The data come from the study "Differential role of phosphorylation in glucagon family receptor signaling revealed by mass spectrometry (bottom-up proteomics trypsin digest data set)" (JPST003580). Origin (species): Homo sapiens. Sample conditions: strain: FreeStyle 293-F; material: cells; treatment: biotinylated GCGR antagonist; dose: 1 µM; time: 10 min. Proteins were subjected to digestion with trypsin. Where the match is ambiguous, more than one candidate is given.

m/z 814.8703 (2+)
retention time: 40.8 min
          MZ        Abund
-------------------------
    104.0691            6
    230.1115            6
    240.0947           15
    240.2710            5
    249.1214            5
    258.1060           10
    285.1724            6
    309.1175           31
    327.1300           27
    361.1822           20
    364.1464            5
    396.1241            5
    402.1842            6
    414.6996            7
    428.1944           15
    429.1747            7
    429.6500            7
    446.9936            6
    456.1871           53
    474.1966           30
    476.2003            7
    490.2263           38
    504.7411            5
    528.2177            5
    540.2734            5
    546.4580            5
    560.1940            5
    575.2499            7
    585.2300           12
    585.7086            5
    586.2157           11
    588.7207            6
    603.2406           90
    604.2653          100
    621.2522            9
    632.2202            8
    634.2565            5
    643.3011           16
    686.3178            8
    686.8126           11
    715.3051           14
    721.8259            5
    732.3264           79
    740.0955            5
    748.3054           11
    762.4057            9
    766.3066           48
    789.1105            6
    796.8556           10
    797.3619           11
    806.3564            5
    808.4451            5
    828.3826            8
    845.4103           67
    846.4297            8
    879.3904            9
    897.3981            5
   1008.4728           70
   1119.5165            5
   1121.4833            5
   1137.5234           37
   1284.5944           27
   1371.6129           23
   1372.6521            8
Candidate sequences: {"[Carbamidomethyl]-EASFEYLQNEGER": "70%", "E[Carbamidomethyl]ASFEYLQNEGER": "10%"}
Measured neutral mass: 1627.726 Da
Annotation under the best match: {"a2": 230.1115, "b2-H2O": 240.0947, "b2": 258.1060, "b3-H2O": 327.1300, "y3": 361.1822, "y7-NH3++": 414.6996, "internal QNEG": 429.1747, "b4-H2O": 474.1966, "y4": 490.2263, "y8++": 504.7411, "b5-H2O": 603.2406, "y5": 604.2653, "b5": 621.2522, "y11++": 686.3178, "y6-NH3": 715.3051, "y12++": 721.8259, "y6": 732.3264, "b6-H2O": 766.3066, "precursor-NH3++": 806.3564, "y7-NH3": 828.3826, "y7": 845.4103, "b7-H2O": 879.3904, "b7": 897.3981, "y8": 1008.4728, "y9-H2O": 1119.5165, "b9-H2O": 1121.4833, "y9": 1137.5234, "y10": 1284.5944, "y11": 1371.6129}